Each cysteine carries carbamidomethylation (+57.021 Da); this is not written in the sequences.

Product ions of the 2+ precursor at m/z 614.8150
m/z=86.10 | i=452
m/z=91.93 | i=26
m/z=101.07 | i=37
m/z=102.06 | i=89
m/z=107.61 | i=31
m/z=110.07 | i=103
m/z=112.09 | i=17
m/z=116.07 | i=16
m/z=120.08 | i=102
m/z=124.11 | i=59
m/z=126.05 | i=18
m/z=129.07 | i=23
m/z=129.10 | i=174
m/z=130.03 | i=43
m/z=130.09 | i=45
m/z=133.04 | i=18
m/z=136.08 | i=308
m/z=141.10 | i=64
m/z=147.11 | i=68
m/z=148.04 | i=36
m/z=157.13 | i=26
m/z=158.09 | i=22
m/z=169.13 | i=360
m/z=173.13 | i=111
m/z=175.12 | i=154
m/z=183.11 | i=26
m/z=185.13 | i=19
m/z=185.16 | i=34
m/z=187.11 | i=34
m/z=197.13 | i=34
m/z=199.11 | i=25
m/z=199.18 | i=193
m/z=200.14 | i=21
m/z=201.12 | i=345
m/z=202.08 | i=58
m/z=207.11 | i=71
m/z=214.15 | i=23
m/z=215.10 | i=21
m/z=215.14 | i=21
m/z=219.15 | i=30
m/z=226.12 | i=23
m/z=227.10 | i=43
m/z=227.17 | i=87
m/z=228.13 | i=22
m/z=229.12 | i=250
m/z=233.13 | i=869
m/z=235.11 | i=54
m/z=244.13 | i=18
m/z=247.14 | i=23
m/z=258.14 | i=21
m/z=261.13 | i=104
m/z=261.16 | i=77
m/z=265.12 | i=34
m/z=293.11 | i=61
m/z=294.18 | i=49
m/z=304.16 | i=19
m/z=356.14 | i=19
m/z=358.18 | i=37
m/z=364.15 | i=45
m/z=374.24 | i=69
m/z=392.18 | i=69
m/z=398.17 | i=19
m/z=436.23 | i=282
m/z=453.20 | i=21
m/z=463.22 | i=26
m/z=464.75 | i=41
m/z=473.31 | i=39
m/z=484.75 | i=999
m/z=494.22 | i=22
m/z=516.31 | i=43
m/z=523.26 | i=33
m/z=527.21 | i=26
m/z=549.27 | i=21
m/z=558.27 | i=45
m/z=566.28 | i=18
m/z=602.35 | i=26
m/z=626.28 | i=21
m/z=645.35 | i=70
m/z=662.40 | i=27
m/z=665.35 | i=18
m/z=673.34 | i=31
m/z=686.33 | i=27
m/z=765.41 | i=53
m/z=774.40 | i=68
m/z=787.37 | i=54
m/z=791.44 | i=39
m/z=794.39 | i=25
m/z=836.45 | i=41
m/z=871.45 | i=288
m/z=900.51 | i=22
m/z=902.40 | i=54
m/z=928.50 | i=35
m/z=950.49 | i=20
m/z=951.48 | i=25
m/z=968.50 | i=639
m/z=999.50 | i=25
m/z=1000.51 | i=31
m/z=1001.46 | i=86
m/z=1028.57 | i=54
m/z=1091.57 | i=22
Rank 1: M[Oxidation]LPPEELLDR - 99%
Chemical formula: C53H89N13O18S
Monoisotopic mass: 1227.6169 Da
Error: -1.2 ppm
Bond coverage: 6 of 9
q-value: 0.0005
From protein: Glutamate--tRNA ligase (gltX, B5Y7R0)
Position in protein: 326-335
Taxon: Coprothermobacter proteolyticus
Neutral mass: 1227.615 Da
Residues whose order the peaks leave open: M1-L2, L7-D9
Matched peaks: 484.75 y8^2, 233.13 a2, 968.50 y8, 86.10 imm. L/I, 201.12 internal-LD-28, 871.45 y7, 436.23 y7^2, 229.12 internal-LD, 175.12 y1, 261.13 b2, 102.06 imm. E, 645.35 y5, 774.40 y6, 294.18 b3-64, 516.31 y4, 227.10 internal-PE, 358.18 b3, 197.13 b2-64, 199.11 internal-PE-28, 951.48 y8-17, 158.09 y1-17, 453.20 internal-PPEE, 950.49 y8-18, 356.14 internal-PEE, 566.28 internal-PPEEL, 112.09 imm. R-17
Likely co-fragmented peptide: IIVDTYGGYAR, 2+, precursor 614.32. Ions: 227.17 b2, 523.26 y5, 686.33 y6, 787.37 y7, 902.40 y8, 1001.46 y9

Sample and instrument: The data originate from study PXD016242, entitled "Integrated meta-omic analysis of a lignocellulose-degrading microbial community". Digest: trypsin. Recorded with HCD fragmentation (instrument: Q Exactive).